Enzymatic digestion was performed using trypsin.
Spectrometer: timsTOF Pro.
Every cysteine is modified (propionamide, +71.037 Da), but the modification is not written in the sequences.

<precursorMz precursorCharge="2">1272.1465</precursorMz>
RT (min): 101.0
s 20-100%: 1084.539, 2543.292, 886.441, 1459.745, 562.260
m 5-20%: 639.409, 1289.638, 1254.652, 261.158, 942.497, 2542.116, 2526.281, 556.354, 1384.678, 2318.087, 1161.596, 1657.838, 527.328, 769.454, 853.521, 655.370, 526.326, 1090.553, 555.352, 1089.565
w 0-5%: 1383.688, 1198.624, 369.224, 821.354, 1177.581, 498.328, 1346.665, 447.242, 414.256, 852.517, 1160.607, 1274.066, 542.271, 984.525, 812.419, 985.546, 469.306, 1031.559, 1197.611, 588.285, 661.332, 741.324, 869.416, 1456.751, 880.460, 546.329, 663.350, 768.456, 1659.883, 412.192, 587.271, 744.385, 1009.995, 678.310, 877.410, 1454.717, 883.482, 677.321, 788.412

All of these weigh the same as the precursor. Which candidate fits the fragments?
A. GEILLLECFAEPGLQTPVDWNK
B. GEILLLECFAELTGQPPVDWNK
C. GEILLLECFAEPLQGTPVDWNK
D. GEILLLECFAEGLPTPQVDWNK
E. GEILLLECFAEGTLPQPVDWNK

D fits best.

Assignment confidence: 99%
Annotation: y(2) = 261.158; y(3) = 447.242; y(4) = 562.260; y(5) = 661.332; y(7) = 886.441; y(9) = 1084.539; y(10) = 1197.611; y(11) = 1254.652; y(12) = 1383.688; y(13) = 1454.717; b(5) = 526.326; b(6) = 639.409; b(7) = 768.456; b(8) = 942.497; b(9) = 1089.565; b(10) = 1160.607; b(11) = 1289.638; b(12) = 1346.665; b(13) = 1459.745; b(15) = 1657.838; y(7)-NH3 = 869.416; a(5) = 498.328; p = 2543.292; EILL internal = 469.306